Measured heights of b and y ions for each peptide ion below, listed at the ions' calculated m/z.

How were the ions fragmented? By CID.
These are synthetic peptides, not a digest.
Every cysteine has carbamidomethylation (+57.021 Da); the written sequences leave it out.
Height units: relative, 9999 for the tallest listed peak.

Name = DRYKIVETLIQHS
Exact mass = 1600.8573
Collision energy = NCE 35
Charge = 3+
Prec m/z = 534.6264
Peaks
Mz 186.0873 Int 107 (y3++)
Mz 218.1030 Int 55 (b3++)
Mz 242.6293 Int 455 (y4++)
Mz 243.1088 Int 2811 (y2+)
Mz 272.1353 Int 922 (b2+)
Mz 282.1505 Int 185 (b4++)
Mz 299.1714 Int 284 (y5++)
Mz 338.6925 Int 1385 (b5++)
Mz 349.6952 Int 322 (y6++)
Mz 371.1674 Int 1128 (y3+)
Mz 388.2267 Int 3447 (b6++)
Mz 414.2165 Int 334 (y7++)
Mz 435.1987 Int 1395 (b3+)
Mz 452.7480 Int 2794 (b7++)
Mz 463.7507 Int 1004 (y8++)
Mz 484.2514 Int 7297 (y4+)
Mz 503.2718 Int 3045 (b8++)
Mz 520.2928 Int 4156 (y9++)
Mz 559.8138 Int 2308 (b9++)
Mz 563.2936 Int 3639 (b4+)
Mz 584.3402 Int 2196 (y10++)
Mz 597.3355 Int 3496 (y5+)
Mz 616.3559 Int 2023 (b10++)
Mz 676.3777 Int 4082 (b5+)
Mz 680.3852 Int 9999 (b11++)
Mz 698.3832 Int 5227 (y6+)
Mz 748.9146 Int 1255 (b12++)
Mz 775.4461 Int 1712 (b6+)
Mz 827.4258 Int 3602 (y7+)
Mz 904.4887 Int 1039 (b7+)
Mz 926.4942 Int 957 (y8+)
Mz 1005.5364 Int 215 (b8+)
Mz 1039.5782 Int 50 (y9+)
Mz 1118.6205 Int 122 (b9+)
Mz 1231.7045 Int 80 (b10+)
Mz 1359.7631 Int 24 (b11+)
$$$$

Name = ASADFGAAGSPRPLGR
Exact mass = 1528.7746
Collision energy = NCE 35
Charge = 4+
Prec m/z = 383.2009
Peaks
Mz 159.0764 Int 1013 (b2+)
Mz 173.1159 Int 103 (y3++)
Mz 175.1190 Int 432 (y1+)
Mz 200.1310 Int 89 (y5+++)
Mz 230.1135 Int 74 (b3+)
Mz 232.1404 Int 165 (y2+)
Mz 232.4819 Int 165 (y6+++)
Mz 261.4926 Int 740 (y7+++)
Mz 280.4997 Int 253 (y8+++)
Mz 299.6928 Int 157 (y5++)
Mz 304.1788 Int 1000 (y9+++)
Mz 327.8578 Int 1876 (y10+++)
Mz 345.1405 Int 784 (b4+)
Mz 345.2245 Int 784 (y3+)
Mz 348.2192 Int 1471 (y6++)
Mz 391.7352 Int 794 (y7++)
Mz 395.8878 Int 867 (y12+++)
Mz 420.2459 Int 9222 (y8++)
Mz 434.2301 Int 348 (y13+++)
Mz 442.2773 Int 525 (y4+)
Mz 455.7645 Int 9999 (y9++)
Mz 457.9091 Int 3396 (y14+++)
Mz 491.2831 Int 2552 (y10++)
Mz 492.2089 Int 1441 (b5+)
Mz 519.7938 Int 1178 (y11++)
Mz 549.2303 Int 3944 (b6+)
Mz 593.2860 Int 654 (b13++)
Mz 593.3280 Int 654 (y12++)
Mz 598.3784 Int 28 (y5+)
Mz 620.2675 Int 3666 (b7+)
Mz 649.8280 Int 34 (b14++)
Mz 650.8415 Int 97 (y13++)
Mz 678.3387 Int 9 (b15++)
Mz 691.3046 Int 106 (b8+)
Mz 695.4311 Int 21 (y6+)
Mz 748.3260 Int 19 (b9+)
$$$$

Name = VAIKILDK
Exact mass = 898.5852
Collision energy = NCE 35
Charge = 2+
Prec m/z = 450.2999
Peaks
Mz 147.1128 Int 3020 (y1+)
Mz 171.1128 Int 2805 (b2+)
Mz 262.1397 Int 2583 (y2+)
Mz 263.1916 Int 211 (b5++)
Mz 284.1969 Int 688 (b3+)
Mz 308.7050 Int 436 (y5++)
Mz 319.7336 Int 32 (b6++)
Mz 365.2471 Int 7651 (y6++)
Mz 375.2238 Int 2291 (y3+)
Mz 377.2471 Int 66 (b7++)
Mz 400.7657 Int 9403 (y7++)
Mz 412.2918 Int 783 (b4+)
Mz 488.3079 Int 5263 (y4+)
Mz 525.3759 Int 1532 (b5+)
Mz 616.4028 Int 6772 (y5+)
Mz 638.4600 Int 2334 (b6+)
Mz 729.4869 Int 9027 (y6+)
Mz 753.4869 Int 9999 (b7+)
Mz 800.5240 Int 2261 (y7+)
$$$$

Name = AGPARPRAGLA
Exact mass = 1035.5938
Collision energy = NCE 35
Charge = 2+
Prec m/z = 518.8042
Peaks
Mz 203.1390 Int 187 (y2+)
Mz 226.1186 Int 221 (b3+)
Mz 227.1321 Int 28 (b5++)
Mz 244.1530 Int 50 (y5++)
Mz 260.1605 Int 64 (y3+)
Mz 292.6794 Int 182 (y6++)
Mz 297.1557 Int 194 (b4+)
Mz 331.1976 Int 88 (y4+)
Mz 353.7090 Int 1283 (b7++)
Mz 370.7299 Int 240 (y7++)
Mz 389.2275 Int 334 (b8++)
Mz 406.2485 Int 71 (y8++)
Mz 417.7383 Int 476 (b9++)
Mz 453.2568 Int 1787 (b5+)
Mz 454.7749 Int 871 (y9++)
Mz 474.2803 Int 3818 (b10++)
Mz 483.2856 Int 9999 (y10++)
Mz 487.2987 Int 1078 (y5+)
Mz 550.3096 Int 114 (b6+)
Mz 584.3515 Int 3994 (y6+)
Mz 706.4107 Int 182 (b7+)
Mz 740.4526 Int 161 (y7+)
Mz 777.4478 Int 78 (b8+)
Mz 811.4897 Int 58 (y8+)
Mz 834.4693 Int 127 (b9+)
Mz 908.5425 Int 44 (y9+)
Mz 947.5533 Int 64 (b10+)
Mz 965.5639 Int 12 (y10+)
$$$$

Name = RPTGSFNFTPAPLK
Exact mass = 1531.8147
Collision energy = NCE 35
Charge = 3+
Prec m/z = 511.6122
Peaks
Mz 147.1128 Int 23 (y1+)
Mz 178.1080 Int 2 (b3++)
Mz 179.1284 Int 3 (y3++)
Mz 206.6188 Int 6 (b4++)
Mz 250.1348 Int 27 (b5++)
Mz 254.1611 Int 182 (b2+)
Mz 260.1969 Int 21 (y2+)
Mz 263.1734 Int 1289 (y5++)
Mz 313.6972 Int 832 (y6++)
Mz 323.6690 Int 168 (b6++)
Mz 355.2088 Int 21 (b3+)
Mz 357.2496 Int 562 (y3+)
Mz 380.6905 Int 1876 (b7++)
Mz 387.2314 Int 527 (y7++)
Mz 412.2303 Int 28 (b4+)
Mz 428.2867 Int 139 (y4+)
Mz 444.2529 Int 586 (y8++)
Mz 454.2247 Int 3969 (b8++)
Mz 504.7485 Int 8471 (b9++)
Mz 525.3395 Int 9999 (y5+)
Mz 553.2749 Int 98 (b10++)
Mz 561.3031 Int 13 (y10++)
Mz 588.7935 Int 635 (b11++)
Mz 626.3872 Int 3174 (y6+)
Mz 637.3198 Int 58 (b12++)
Mz 640.3377 Int 121 (y12++)
Mz 646.3307 Int 751 (b6+)
Mz 688.8641 Int 8 (y13++)
Mz 693.8619 Int 709 (b13++)
Mz 760.3737 Int 886 (b7+)
Mz 773.4556 Int 1025 (y7+)
Mz 887.4985 Int 164 (y8+)
Mz 907.4421 Int 590 (b8+)
Mz 1008.4897 Int 342 (b9+)
Mz 1034.5669 Int 3 (y9+)
Mz 1121.5990 Int 5 (y10+)
$$$$

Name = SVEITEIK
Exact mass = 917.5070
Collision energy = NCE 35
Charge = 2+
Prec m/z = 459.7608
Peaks
Mz 147.1128 Int 177 (y1+)
Mz 187.1077 Int 2712 (b2+)
Mz 260.1969 Int 489 (y2+)
Mz 302.1892 Int 4 (y5++)
Mz 316.1503 Int 798 (b3+)
Mz 366.7105 Int 314 (y6++)
Mz 389.2395 Int 349 (y3+)
Mz 416.2448 Int 121 (y7++)
Mz 429.2344 Int 500 (b4+)
Mz 490.2871 Int 1110 (y4+)
Mz 530.2820 Int 166 (b5+)
Mz 603.3712 Int 1742 (y5+)
Mz 659.3246 Int 155 (b6+)
Mz 732.4138 Int 9999 (y6+)
Mz 772.4087 Int 509 (b7+)
Mz 831.4822 Int 21 (y7+)
$$$$

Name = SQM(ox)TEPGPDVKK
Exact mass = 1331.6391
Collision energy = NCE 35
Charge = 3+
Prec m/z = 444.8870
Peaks
Mz 147.1128 Int 97 (y1+)
Mz 187.6417 Int 107 (y3++)
Mz 216.0979 Int 1288 (b2+)
Mz 245.1552 Int 3 (y4++)
Mz 275.2078 Int 81 (y2+)
Mz 293.6816 Int 677 (y5++)
Mz 322.1923 Int 32 (y6++)
Mz 363.1333 Int 286 (b3+)
Mz 370.7187 Int 6728 (y7++)
Mz 374.2762 Int 390 (y3+)
Mz 435.2400 Int 182 (y8++)
Mz 464.1810 Int 187 (b4+)
Mz 485.7638 Int 1294 (y9++)
Mz 489.3031 Int 90 (y4+)
Mz 559.2816 Int 9999 (y10++)
Mz 586.3559 Int 670 (y5+)
Mz 593.2236 Int 1215 (b5+)
Mz 623.3108 Int 68 (y11++)
Mz 643.3774 Int 266 (y6+)
Mz 690.2763 Int 15 (b6+)
Mz 740.4301 Int 1072 (y7+)
Mz 747.2978 Int 183 (b7+)
Mz 844.3505 Int 25 (b8+)
Mz 869.4727 Int 16 (y8+)
Mz 959.3775 Int 22 (b9+)
Mz 1058.4459 Int 53 (b10+)
$$$$

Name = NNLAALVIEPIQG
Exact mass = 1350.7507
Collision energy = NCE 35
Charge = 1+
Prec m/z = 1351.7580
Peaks
Mz 413.2143 Int 27 (b4+)
Mz 414.2347 Int 427 (y4+)
Mz 484.2514 Int 194 (b5+)
Mz 543.2773 Int 676 (y5+)
Mz 597.3355 Int 872 (b6+)
Mz 656.3614 Int 624 (y6+)
Mz 696.4039 Int 2666 (b7+)
Mz 755.4298 Int 900 (y7+)
Mz 809.4880 Int 3496 (b8+)
Mz 868.5139 Int 567 (y8+)
Mz 938.5306 Int 9999 (b9+)
Mz 939.5510 Int 1313 (y9+)
Mz 1010.5881 Int 263 (y10+)
Mz 1035.5834 Int 306 (b10+)
Mz 1123.6721 Int 169 (y11+)
Mz 1148.6674 Int 1858 (b11+)
Mz 1237.7151 Int 73 (y12+)
Mz 1276.7260 Int 3889 (b12+)
$$$$

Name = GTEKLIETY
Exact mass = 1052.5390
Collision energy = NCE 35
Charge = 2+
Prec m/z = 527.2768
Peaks
Mz 159.0764 Int 97 (b2+)
Mz 182.0812 Int 3486 (y1+)
Mz 265.1526 Int 511 (b5++)
Mz 283.1288 Int 5986 (y2+)
Mz 288.1190 Int 89 (b3+)
Mz 386.2160 Int 9 (b7++)
Mz 412.1714 Int 4902 (y3+)
Mz 416.2140 Int 558 (b4+)
Mz 436.7398 Int 1378 (b8++)
Mz 448.2422 Int 159 (y7++)
Mz 498.7661 Int 496 (y8++)
Mz 638.3396 Int 430 (y5+)
Mz 642.3821 Int 9999 (b6+)
Mz 766.4345 Int 389 (y6+)
Mz 771.4247 Int 7265 (b7+)
Mz 872.4724 Int 7211 (b8+)
Mz 895.4771 Int 773 (y7+)
$$$$

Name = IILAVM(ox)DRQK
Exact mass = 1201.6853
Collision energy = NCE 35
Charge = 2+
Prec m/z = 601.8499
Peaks
Mz 227.1754 Int 3469 (b2+)
Mz 275.1714 Int 287 (y2+)
Mz 340.2595 Int 1632 (b3+)
Mz 347.1711 Int 186 (y5++)
Mz 396.7053 Int 392 (y6++)
Mz 411.2966 Int 2376 (b4+)
Mz 431.2725 Int 8393 (y3+)
Mz 432.2238 Int 2939 (y7++)
Mz 488.7658 Int 9999 (y8++)
Mz 510.3650 Int 1006 (b5+)
Mz 545.3079 Int 2279 (y9++)
Mz 546.2994 Int 2362 (y4+)
Mz 657.4004 Int 267 (b6+)
Mz 693.3348 Int 2578 (y5+)
Mz 772.4274 Int 3215 (b7+)
Mz 792.4033 Int 3259 (y6+)
Mz 863.4404 Int 3662 (y7+)
Mz 928.5284 Int 827 (b8+)
Mz 976.5244 Int 3291 (y8+)
Mz 1056.5870 Int 1163 (b9+)
Mz 1089.6085 Int 101 (y9+)
$$$$

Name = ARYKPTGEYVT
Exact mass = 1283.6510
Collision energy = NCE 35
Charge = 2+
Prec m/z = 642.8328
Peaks
Mz 219.1339 Int 71 (y2+)
Mz 228.1455 Int 305 (b2+)
Mz 359.2057 Int 5 (b6++)
Mz 382.1973 Int 67 (y3+)
Mz 387.7165 Int 50 (b7++)
Mz 391.2088 Int 318 (b3+)
Mz 447.7320 Int 3 (y8++)
Mz 452.2378 Int 731 (b8++)
Mz 511.2399 Int 123 (y4+)
Mz 519.3038 Int 2798 (b4+)
Mz 529.2637 Int 5 (y9++)
Mz 533.7695 Int 2959 (b9++)
Mz 568.2613 Int 29 (y5+)
Mz 583.3036 Int 9999 (b10++)
Mz 607.3142 Int 41 (y10++)
Mz 616.3566 Int 98 (b5+)
Mz 669.3090 Int 12 (y6+)
Mz 717.4042 Int 305 (b6+)
Mz 766.3618 Int 846 (y7+)
Mz 774.4257 Int 196 (b7+)
Mz 894.4567 Int 61 (y8+)
Mz 903.4683 Int 967 (b8+)
Mz 1057.5200 Int 197 (y9+)
Mz 1066.5316 Int 300 (b9+)
Mz 1165.6000 Int 51 (b10+)
$$$$